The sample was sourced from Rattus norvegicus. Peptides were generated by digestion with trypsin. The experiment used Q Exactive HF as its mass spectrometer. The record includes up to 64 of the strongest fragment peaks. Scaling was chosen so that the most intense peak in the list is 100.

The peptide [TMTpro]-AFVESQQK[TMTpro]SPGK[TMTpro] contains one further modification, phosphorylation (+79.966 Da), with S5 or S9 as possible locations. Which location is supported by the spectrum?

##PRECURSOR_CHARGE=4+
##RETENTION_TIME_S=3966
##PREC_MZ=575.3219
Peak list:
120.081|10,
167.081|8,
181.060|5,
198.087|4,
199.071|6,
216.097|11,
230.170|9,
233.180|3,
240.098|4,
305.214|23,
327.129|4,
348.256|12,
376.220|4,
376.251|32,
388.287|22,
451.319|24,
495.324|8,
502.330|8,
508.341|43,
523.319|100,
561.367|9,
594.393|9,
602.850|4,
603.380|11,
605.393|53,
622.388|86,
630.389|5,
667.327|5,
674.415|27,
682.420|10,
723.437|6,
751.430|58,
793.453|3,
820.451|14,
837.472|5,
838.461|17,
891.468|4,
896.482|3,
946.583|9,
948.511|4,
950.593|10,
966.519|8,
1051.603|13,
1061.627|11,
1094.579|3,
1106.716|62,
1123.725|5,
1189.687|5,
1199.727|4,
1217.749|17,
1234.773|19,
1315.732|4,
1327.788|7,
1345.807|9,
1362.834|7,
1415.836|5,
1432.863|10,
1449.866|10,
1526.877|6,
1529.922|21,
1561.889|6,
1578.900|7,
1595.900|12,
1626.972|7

The ions b5 at 838.461, b6 at 966.519 and b8 at 1526.877 fit S9 and not S5. The modification resides on S9; written in full, [TMTpro]-AFVESQQK[TMTpro]S[Phospho]PGK[TMTpro].

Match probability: 99%
Fragment assignments:
mz,ion
451.319,y1
508.341,y2
605.393,y3
602.850,y5++
376.251,b1
523.319,b2
622.388,b3
751.430,b4
838.461,b5
966.519,b6
1094.579,b7
1526.877,b8
674.415,y4-H3PO4
1106.716,y5-H3PO4
1234.773,y6-H3PO4
1315.732,y6-NH3
1362.834,y7-H3PO4
1449.866,y8-H3PO4
1578.900,y9-H3PO4
820.451,b5-H2O
948.511,b6-H2O
1595.900,b9-H3PO4
348.256,a1
495.324,a2
594.393,a3
723.437,a4
198.087,int. SQ-H2O
216.097,int. SQ
561.367,int. QK[TMTpro]
120.081,imm. F
305.214,intact tag